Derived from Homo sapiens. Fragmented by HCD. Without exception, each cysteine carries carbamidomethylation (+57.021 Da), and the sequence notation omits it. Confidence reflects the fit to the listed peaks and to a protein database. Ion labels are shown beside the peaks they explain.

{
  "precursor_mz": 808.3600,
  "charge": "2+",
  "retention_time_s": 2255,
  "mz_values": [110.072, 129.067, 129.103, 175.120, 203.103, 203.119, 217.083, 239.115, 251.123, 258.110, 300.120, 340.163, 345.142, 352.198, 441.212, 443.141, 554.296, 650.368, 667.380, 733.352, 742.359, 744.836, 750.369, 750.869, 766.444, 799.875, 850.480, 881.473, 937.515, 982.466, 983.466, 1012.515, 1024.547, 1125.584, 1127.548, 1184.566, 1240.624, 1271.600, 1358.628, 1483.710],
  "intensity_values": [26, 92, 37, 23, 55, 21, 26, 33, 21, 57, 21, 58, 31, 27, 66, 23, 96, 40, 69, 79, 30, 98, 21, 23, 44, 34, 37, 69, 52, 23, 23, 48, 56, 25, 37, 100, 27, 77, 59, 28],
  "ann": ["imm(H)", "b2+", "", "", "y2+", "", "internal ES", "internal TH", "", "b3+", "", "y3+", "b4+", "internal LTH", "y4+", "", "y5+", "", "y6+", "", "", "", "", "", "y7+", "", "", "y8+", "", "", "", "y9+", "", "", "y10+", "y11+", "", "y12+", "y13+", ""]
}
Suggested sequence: GAESSGDMDVLLTHPS [very likely]
Calculated mass: 1614.7196 Da; Precursor error: -8.7 ppm; Share of listed intensity explained: 59%; Cleavages seen: 13 of 15; Taxon: Homo sapiens; Precursor neutral mass: 1614.705 Da; Order taken from the database: G1-A2, P15-S16